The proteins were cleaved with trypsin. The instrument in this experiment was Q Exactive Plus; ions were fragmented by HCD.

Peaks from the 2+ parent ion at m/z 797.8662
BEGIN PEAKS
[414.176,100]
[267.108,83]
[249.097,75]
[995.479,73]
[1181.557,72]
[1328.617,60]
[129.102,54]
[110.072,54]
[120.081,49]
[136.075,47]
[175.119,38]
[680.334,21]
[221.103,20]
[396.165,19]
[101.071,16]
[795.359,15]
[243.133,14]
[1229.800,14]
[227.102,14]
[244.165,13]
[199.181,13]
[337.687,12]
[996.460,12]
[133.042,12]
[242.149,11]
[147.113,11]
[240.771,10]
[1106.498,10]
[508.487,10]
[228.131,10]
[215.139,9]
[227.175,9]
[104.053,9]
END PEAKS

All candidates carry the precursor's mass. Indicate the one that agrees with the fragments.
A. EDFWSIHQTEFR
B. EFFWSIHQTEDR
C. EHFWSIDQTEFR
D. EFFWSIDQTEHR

C
b and y ions matched in the spectrum: 2 for A, 1 for B, 8 for C and 1 for D.

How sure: high
Identified fragments:
imm Q	101.071
imm H	110.072
imm F	120.081
y1+	175.119
b2-H2O+	249.097
b2+	267.108
b3-H2O+	396.165
b3+	414.176
y5+	680.334
y6+	795.359
y8+	995.479
y9+	1181.557
y10+	1328.617